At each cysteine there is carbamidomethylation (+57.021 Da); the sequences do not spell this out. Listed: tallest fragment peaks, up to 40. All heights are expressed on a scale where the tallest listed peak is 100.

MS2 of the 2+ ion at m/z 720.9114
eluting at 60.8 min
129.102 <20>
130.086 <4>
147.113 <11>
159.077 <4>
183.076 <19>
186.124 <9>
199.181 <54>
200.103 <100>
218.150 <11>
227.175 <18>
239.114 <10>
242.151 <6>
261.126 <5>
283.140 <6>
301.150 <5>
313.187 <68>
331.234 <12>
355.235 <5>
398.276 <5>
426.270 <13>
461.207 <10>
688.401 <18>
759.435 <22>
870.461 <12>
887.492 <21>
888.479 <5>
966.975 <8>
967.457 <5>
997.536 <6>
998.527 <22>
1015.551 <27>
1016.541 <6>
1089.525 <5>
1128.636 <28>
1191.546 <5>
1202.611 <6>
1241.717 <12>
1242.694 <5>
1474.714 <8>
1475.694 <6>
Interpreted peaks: y1 (147.11) | y2 (218.15) | y3 (331.23) | y7 (688.40) | y8 (759.44) | y9 (887.49) | y10 (1015.55) | y11 (1128.64) | y12 (1241.72) | b2 (200.10) | b3 (313.19) | b4 (426.27) | y1-H2O (129.10) | y1-NH3 (130.09) | y9-NH3 (870.46) | y10-H2O (997.54) | y10-NH3 (998.53) | b2-NH3 (183.08) | a4 (398.28) | II-CO internal (199.18) | II internal (227.18) | QI internal (242.15) | NSV-H2O internal (283.14) | NSV internal (301.15) | QII internal (355.24)
Best candidate: AQIIQQAGNSVLAK - 0.99
PTMs: none | Share of listed intensity explained: 85% | Backbone bonds with an ion: 9 of 13 | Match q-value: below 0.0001 | Protein match: Flagellin (fliC, P04949) | Stretches of unproven order: A1-Q2, G8-V11

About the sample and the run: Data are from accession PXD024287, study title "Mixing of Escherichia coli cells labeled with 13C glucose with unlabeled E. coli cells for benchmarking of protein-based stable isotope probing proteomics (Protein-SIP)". Source species: Escherichia coli. Protein digestion was performed with trypsin. Instrument: Q Exactive Plus (fragmentation by HCD).